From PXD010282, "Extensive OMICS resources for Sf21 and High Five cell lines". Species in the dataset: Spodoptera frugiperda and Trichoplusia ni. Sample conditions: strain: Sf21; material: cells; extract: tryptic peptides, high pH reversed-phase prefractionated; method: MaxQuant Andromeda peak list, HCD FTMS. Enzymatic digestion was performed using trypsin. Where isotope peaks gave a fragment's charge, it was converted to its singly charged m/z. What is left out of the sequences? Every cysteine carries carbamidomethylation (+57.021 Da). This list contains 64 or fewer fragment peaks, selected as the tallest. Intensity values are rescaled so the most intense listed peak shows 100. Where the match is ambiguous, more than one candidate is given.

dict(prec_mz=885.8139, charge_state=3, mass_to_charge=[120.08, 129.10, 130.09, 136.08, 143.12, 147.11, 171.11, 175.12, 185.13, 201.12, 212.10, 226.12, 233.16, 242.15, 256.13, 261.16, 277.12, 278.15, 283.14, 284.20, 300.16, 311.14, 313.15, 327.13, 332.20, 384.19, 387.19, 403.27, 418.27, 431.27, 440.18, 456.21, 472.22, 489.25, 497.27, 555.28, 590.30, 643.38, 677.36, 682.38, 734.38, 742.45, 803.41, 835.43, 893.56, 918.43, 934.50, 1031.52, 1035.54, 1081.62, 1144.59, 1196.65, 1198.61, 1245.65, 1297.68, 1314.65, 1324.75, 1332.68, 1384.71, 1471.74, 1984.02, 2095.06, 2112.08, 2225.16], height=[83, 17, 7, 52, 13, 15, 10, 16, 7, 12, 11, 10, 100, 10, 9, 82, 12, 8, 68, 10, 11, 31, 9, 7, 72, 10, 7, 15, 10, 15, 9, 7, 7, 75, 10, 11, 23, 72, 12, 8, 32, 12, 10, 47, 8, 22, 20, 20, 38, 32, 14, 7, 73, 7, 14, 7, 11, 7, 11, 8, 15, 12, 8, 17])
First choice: FIAVIQSDEQTVKDPLEVPQSAIK - confident
Formula: C119H195N29O39
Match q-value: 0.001
From protein: DNA-binding protein Ets97D (LOC118280318, A0A9R0ETG3)
Taxon: Spodoptera frugiperda
Precursor neutral mass: 2654.420 Da
Order taken from the database: F1-I2, S7-V12, P15-E17, P19-Q20, S21-A22
Labelled peaks: y1 147.11 | y4 418.27 | y6 643.38 | y7 742.45 | y10 1081.62 | y11 1196.65 | y12 1324.75 | y18 1984.02 | y19 2112.08 | y20 2225.16 | b2 261.16 | b3 332.20 | b4 431.27 | b22^2 1198.61 | y1-18 129.10 | y1-17 130.09 | y4-17^2 201.12 | y19-17 2095.06 | b12-17 1314.65 | a2 233.16 | a4 403.27 | int AV-28 143.12 | int AV 171.11 | int IA 185.13 | int PQ 226.12 | int IQ 242.15 | int IAV 284.20 | int PQS 313.15 | int PQSA 384.19 | int PQSAI 497.27 | imm F 120.08